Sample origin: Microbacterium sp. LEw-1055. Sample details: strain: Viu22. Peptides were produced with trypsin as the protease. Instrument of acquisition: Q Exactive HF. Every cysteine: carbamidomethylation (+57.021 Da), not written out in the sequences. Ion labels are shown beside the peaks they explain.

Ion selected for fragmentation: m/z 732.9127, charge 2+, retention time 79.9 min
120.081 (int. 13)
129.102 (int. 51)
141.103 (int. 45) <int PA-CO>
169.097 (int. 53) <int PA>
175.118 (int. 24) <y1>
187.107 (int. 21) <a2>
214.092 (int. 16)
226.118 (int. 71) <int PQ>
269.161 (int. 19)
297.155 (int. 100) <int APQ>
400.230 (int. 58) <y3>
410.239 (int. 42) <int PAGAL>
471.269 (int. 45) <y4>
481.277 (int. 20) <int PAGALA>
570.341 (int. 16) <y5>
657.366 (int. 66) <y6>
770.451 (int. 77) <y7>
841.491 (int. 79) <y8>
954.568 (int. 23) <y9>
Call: DVPAGALALSVAPQR (confidence 99%)
Precursor error: +0.8 ppm
Backbone bonds with an ion: 8 of 14
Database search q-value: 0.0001
From protein: Bifunctional protein GlmU (glmU, A0A4Y3QIE7)
Position in protein: 436-450
Measured neutral mass: 1463.811 Da
Stretches of unproven order: D1-A6, P13-Q14